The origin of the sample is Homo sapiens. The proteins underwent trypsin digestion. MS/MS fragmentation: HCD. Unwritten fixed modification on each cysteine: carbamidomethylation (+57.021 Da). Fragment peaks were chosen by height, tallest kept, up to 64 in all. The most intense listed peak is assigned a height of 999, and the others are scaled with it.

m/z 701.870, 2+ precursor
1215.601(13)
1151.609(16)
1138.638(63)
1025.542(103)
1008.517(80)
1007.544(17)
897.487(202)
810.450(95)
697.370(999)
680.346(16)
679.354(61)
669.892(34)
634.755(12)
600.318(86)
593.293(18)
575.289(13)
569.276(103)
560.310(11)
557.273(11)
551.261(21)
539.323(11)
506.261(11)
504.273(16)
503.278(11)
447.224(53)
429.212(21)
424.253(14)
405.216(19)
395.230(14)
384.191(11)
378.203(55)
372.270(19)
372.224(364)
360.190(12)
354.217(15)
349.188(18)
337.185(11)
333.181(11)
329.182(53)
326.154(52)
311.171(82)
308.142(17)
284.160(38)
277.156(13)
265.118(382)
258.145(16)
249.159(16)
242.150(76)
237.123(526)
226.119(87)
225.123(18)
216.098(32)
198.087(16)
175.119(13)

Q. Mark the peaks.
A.
ion	m/z
internal QS-H2O	198.087
internal QS	216.098
internal PQ	226.119
a2	237.123
internal IQ	242.150
internal YI-CO	249.159
y2-NH3	258.145
b2	265.118
internal YI	277.156
internal IQS-H2O	311.171
internal PPM	326.154
internal IQS	329.182
y6^2+	349.188
b3-H2O	360.190
y3	372.224
b3	378.203
internal SLPP	395.230
internal YIQ	405.216
y9-H2O^2+	504.273
b4	506.261
internal PPMPQ	551.261
b5	593.293
y5	600.318
y6-NH3	680.346
y6	697.370
y7	810.450
y8	897.487
y9-H2O	1007.544
y9-NH3	1008.517
y9	1025.542
y10	1138.638

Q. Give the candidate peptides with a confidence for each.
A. TYIQSLPPMPQK
P(correct): 0.99

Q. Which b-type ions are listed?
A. b2, b3, b4 and b5.

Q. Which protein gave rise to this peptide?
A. Mitogen-activated protein kinase 11 (MAPK11, Q15759), residues 257 to 268.

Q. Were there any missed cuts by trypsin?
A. No.